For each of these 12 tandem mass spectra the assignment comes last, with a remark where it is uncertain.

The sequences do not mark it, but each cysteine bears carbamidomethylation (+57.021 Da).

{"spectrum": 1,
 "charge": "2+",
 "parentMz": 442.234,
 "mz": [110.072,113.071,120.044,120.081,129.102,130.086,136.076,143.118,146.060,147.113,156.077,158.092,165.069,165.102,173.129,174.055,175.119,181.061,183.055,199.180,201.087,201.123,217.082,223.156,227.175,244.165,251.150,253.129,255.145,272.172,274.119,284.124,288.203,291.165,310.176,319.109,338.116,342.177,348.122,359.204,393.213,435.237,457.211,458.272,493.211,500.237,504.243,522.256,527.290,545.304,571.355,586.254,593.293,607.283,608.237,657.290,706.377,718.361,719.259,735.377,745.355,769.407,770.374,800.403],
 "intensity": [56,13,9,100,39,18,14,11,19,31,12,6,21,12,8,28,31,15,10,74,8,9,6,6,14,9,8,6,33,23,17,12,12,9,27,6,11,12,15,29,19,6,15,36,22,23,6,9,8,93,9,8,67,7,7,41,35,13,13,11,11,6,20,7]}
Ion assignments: 129.102 is y1-H2O, 130.086 is y1-NH3, 136.076 is Y immonium, 147.113 is y1, 199.180 is a2, 227.175 is b2, 310.176 is y2, 348.122 is internal AEM[Oxidation], 393.213 is y3-CH4SO, 457.211 is y3, 522.256 is y4-CH4SO, 586.254 is y4, 593.293 is y5-CH4SO, 657.290 is y5, 706.377 is y6-CH4SO, 770.374 is y6
Call: ILAEM[Oxidation]YK (prob. 98%)

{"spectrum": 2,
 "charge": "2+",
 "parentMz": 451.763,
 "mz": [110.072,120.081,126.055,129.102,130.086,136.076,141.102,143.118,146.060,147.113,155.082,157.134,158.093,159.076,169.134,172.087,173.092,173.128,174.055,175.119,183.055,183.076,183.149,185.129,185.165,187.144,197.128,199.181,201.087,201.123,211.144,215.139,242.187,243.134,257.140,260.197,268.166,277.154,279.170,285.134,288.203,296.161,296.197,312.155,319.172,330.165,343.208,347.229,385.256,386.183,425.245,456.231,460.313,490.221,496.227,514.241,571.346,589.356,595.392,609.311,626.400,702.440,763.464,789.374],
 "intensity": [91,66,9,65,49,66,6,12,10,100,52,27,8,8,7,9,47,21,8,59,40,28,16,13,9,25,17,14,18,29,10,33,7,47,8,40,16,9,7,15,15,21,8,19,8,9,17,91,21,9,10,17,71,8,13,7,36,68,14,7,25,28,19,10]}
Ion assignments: 129.102 is y1-H2O, 130.086 is y1-NH3, 147.113 is y1, 173.092 is a2, 183.076 is b2-H2O, 201.087 is b2, 242.187 is y2-H2O, 260.197 is y2, 296.161 is b3-H2O, 312.155 is internal EIS-H2O, 330.165 is internal EIS, 343.208 is y6-NH3 2+, 347.229 is y3, 460.313 is y4, 571.346 is y5-H2O, 589.356 is y5, 702.440 is y6
Call: EALEISLK (prob. 95%)

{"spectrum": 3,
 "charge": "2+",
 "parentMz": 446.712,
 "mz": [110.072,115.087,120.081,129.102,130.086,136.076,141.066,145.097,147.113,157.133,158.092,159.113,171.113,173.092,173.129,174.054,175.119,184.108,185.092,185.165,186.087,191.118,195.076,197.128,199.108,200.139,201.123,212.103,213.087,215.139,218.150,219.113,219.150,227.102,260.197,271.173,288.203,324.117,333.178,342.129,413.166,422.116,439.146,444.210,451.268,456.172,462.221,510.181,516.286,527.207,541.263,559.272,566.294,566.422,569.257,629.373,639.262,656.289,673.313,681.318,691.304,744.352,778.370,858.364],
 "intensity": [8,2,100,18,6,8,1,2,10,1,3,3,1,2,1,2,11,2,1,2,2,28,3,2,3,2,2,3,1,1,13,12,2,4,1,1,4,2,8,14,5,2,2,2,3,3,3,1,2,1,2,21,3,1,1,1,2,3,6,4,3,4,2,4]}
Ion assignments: 136.076 is Y immonium, 158.092 is y1-NH3, 175.119 is y1, 184.108 is a2, 195.076 is b2-NH3, 212.103 is b2, 271.173 is y2-NH3, 288.203 is y2, 451.268 is y3, 566.294 is y4, 681.318 is y5, 778.370 is y6
Call: NPDDYLR (prob. 90%)

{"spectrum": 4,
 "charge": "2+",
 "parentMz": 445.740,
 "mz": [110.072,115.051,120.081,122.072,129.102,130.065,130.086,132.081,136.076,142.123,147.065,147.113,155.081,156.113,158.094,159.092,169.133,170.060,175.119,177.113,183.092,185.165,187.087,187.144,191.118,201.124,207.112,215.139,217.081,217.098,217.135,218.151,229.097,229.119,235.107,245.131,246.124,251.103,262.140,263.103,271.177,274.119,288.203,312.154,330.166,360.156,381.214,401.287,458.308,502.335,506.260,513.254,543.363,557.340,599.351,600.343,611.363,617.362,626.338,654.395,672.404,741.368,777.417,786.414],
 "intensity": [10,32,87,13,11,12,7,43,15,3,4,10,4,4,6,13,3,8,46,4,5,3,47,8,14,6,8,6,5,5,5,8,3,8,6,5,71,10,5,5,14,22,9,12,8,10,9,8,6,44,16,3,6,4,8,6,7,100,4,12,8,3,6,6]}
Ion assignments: 158.094 is y1-NH3, 159.092 is W immonium, 175.119 is y1, 246.124 is a2, 271.177 is y2-NH3, 274.119 is b2, 288.203 is y2, 312.154 is internal DTL-H2O, 330.166 is internal DTL, 401.287 is y3, 502.335 is y4, 599.351 is y5-H2O, 617.362 is y5, 786.414 is y6-NH3
Call: SWDTLIR (prob. 90%)

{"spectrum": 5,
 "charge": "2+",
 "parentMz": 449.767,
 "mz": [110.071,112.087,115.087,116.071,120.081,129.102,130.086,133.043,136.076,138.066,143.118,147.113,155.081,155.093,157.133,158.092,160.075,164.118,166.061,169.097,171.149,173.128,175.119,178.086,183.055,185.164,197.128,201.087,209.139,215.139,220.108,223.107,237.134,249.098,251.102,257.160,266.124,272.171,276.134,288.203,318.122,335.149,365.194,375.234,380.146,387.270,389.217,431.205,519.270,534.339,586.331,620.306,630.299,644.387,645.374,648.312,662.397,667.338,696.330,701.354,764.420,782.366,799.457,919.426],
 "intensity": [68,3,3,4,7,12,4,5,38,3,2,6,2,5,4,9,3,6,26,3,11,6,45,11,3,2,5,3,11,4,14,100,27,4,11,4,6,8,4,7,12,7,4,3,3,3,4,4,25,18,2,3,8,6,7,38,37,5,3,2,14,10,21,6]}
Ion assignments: 110.071 is H immonium, 112.087 is R-NH3 immonium, 120.081 is F immonium, 158.092 is y1-NH3, 175.119 is y1, 209.139 is a2, 237.134 is b2, 257.160 is y2-NH3, 365.194 is b3, 387.270 is y3, 389.217 is internal QFL, 534.339 is y4, 645.374 is y5-NH3, 662.397 is y5, 799.457 is y6
Call: VHQFLVR (prob. 90%)

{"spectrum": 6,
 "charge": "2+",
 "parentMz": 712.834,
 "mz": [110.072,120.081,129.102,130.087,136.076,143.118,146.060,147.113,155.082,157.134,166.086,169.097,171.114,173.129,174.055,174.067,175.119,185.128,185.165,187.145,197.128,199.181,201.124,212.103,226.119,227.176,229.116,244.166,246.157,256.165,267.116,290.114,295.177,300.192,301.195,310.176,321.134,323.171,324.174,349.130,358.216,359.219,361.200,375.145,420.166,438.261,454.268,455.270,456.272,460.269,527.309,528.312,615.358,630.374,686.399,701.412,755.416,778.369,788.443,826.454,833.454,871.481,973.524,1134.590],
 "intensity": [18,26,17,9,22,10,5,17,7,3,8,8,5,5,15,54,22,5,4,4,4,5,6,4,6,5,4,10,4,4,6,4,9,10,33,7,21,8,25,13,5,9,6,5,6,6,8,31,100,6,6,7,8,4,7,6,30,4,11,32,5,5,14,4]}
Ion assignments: 143.118 is a2, 171.114 is b2, 175.119 is y1, 361.200 is y2, 460.269 is y3, 630.374 is y5, 701.412 is y6, 788.443 is y7, 871.481 is y8-CH4SO
Call: GLGDM[Oxidation]M[Oxidation]SAAVVWR (prob. 85%)

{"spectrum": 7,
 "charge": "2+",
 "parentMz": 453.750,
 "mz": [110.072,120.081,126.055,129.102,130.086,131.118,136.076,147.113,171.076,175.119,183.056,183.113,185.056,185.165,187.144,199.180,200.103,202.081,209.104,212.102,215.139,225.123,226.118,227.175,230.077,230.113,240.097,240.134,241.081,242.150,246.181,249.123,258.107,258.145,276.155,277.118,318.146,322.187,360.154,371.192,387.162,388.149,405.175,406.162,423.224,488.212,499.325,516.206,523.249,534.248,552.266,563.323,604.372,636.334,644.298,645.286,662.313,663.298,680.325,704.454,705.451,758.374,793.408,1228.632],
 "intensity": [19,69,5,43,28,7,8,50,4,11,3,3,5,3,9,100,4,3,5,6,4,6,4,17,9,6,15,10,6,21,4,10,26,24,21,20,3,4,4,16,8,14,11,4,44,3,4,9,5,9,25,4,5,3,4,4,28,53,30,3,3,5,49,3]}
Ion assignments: 120.081 is F immonium, 129.102 is y1-H2O, 130.086 is y1-NH3, 147.113 is y1, 199.180 is a2, 227.175 is b2, 230.113 is internal QE-CO, 240.097 is internal QE-H2O, 242.150 is internal LQ, 249.123 is internal EF-CO, 258.107 is internal QE, 258.145 is y2-H2O, 276.155 is y2, 277.118 is internal EF, 371.192 is internal LQE, 388.149 is internal EFE-H2O, 405.175 is internal QEF, 406.162 is internal EFE, 423.224 is y3, 552.266 is y4, 662.313 is y5-H2O, 663.298 is y5-NH3, 680.325 is y5, 793.408 is y6
Call: ILQEFEK (prob. 95%)

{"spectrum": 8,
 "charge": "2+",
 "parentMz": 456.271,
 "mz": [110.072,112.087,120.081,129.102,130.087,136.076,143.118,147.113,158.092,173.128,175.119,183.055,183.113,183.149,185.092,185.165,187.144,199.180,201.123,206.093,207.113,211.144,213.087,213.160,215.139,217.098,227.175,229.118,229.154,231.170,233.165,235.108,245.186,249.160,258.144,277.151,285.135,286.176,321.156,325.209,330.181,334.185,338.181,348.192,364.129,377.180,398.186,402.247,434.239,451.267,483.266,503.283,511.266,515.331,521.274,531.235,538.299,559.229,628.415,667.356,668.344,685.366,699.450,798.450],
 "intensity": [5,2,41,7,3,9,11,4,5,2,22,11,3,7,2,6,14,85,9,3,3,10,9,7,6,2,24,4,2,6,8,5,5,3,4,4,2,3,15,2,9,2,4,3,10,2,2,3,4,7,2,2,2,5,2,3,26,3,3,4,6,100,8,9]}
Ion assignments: 112.087 is R-NH3 immonium, 120.081 is F immonium, 136.076 is Y immonium, 158.092 is y1-NH3, 173.128 is internal SL-CO, 175.119 is y1, 183.113 is internal SL-H2O, 199.180 is a2, 201.123 is internal SL, 207.113 is internal FS-CO, 217.098 is internal FS-H2O, 227.175 is b2, 235.108 is internal FS, 321.156 is y2-NH3, 330.181 is internal IFS-H2O, 334.185 is y5-H2O 2+, 338.181 is y2, 348.192 is internal IFS, 434.239 is y3-NH3, 451.267 is y3, 521.274 is y4-NH3, 538.299 is y4, 667.356 is y5-H2O, 668.344 is y5-NH3, 685.366 is y5, 798.450 is y6
Call: LIFSLYR (prob. 95%)

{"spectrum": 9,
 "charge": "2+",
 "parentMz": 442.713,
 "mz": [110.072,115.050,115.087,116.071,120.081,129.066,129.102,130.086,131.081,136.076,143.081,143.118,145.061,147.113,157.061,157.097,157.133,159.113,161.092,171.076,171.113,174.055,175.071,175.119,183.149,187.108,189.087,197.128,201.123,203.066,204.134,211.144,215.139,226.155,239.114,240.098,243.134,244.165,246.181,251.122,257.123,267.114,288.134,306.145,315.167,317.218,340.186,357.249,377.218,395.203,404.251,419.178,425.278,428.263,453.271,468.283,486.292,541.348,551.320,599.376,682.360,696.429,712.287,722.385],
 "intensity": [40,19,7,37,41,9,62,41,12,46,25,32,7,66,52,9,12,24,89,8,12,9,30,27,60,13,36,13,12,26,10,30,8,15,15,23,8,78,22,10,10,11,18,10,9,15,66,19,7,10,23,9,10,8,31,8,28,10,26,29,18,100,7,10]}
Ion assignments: 120.081 is F immonium, 129.102 is y1-H2O, 130.086 is y1-NH3, 147.113 is y1, 175.071 is a2, 203.066 is b2, 246.181 is y2, 317.218 is y3, 404.251 is y4, 551.320 is y5, 682.360 is y6
Call: SDMFSAVK (prob. 95%)

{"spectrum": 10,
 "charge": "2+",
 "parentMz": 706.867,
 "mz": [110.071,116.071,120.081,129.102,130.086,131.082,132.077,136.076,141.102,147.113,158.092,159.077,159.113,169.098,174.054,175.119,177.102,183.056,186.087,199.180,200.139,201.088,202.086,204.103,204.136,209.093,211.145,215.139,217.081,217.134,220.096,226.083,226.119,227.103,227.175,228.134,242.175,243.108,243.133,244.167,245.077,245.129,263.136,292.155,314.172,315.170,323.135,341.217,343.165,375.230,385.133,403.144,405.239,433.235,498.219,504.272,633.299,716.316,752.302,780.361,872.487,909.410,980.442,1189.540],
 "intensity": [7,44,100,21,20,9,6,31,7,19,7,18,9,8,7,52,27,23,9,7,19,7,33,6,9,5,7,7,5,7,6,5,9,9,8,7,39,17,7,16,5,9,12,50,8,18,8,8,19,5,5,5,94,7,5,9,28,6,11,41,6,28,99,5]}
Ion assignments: none
Call: no peptide assigned

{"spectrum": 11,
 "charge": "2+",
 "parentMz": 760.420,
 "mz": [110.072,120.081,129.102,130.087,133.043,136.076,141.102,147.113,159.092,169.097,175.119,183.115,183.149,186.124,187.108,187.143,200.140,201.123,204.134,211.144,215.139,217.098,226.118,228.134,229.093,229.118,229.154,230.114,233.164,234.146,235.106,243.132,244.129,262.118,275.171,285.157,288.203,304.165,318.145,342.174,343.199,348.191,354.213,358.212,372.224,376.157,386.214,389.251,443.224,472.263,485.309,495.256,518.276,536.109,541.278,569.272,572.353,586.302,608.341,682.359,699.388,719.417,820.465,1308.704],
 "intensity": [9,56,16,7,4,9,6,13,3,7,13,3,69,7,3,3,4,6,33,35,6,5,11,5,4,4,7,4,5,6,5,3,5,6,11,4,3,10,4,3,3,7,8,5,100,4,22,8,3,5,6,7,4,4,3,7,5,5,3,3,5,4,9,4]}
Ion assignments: none
Call: unassigned

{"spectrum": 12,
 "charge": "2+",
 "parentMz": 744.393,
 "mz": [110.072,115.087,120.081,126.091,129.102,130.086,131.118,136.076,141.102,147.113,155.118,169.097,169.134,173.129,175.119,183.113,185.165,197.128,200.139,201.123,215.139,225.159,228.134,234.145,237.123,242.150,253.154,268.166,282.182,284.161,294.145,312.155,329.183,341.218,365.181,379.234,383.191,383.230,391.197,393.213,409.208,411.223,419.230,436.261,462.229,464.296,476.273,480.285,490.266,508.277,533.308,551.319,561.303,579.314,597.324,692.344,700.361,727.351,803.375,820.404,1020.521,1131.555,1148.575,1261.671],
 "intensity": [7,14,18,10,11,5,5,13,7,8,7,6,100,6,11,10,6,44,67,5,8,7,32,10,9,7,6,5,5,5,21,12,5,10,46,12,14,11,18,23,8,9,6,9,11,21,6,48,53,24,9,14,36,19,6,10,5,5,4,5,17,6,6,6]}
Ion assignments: none
Call: unassigned

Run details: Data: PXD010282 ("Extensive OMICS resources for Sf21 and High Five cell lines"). The study's record names Spodoptera frugiperda and Trichoplusia ni. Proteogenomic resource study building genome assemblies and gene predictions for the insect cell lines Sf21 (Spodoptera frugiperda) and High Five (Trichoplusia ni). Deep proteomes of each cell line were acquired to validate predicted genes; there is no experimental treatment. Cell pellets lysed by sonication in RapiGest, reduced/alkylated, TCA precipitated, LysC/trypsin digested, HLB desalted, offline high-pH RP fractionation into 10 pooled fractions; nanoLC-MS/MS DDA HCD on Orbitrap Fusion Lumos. The proteins had been digested by trypsin. Where isotope peaks gave a fragment's charge, it was converted to its singly charged m/z.